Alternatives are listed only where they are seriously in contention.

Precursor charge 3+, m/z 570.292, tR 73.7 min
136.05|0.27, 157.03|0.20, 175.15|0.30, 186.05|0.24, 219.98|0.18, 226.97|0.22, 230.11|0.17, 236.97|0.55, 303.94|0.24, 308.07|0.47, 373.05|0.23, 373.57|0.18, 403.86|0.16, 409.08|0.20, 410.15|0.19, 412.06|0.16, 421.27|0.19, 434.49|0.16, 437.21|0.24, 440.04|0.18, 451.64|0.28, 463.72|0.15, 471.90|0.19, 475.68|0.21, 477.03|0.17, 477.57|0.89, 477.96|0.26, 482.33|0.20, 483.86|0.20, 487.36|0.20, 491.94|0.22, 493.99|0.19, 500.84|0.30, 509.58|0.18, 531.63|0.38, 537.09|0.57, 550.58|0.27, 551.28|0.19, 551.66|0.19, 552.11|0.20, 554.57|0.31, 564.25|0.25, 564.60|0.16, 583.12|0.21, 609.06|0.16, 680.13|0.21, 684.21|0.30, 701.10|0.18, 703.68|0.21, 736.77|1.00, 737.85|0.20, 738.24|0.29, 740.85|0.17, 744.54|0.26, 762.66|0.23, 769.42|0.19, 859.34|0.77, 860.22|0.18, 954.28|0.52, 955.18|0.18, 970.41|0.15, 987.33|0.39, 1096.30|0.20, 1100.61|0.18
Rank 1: VHADDALQDEAGKLAR
P(correct): 99%
Also possible: n/a
PTMs: none | Molecular formula: C71H117N23O26 | Bond coverage: 9 of 15 | Protein: 2-(1,2-epoxy-1,2-dihydrophenyl)acetyl-CoA isomerase (H16_A3593, Q0K5S0) | Location: 181-196 | Stretches of unproven order: V1-H2, D4-A6, E10-A11, K13-A15
Matched peaks: y1 (175.15), y4 (487.36), y7 (744.54), y8 (859.34), y9 (987.33), y10 (1100.61), y10^2+ (550.58), y14^2+ (736.77), b2 (236.97), b3 (308.07), b6 (609.06), b11^2+ (583.12), y1-H2O (157.03), parent-H2O^3+ (564.25), y8 M+1 (860.22)

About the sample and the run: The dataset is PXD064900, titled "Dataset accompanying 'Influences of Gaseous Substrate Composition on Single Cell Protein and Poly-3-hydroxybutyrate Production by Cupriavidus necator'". In terms of species, the sample is from Cupriavidus necator H16. Cell lysis and trypsin digestion by pressure cycling; nanoLC 240 min on Ultimate 3000 with Orbitrap Fusion Lumos, data-dependent OT-IT acquisition; label-free quantification in Proteome Discoverer. Sample conditions: strain: H16 (ATCC 17699); material: cell pellet; medium: defined minimal medium DSM 55 modified. The digesting enzyme was trypsin. The experiment used Orbitrap Fusion Lumos as its mass spectrometer. MS2 resolution: low (0.5 m/z tolerance).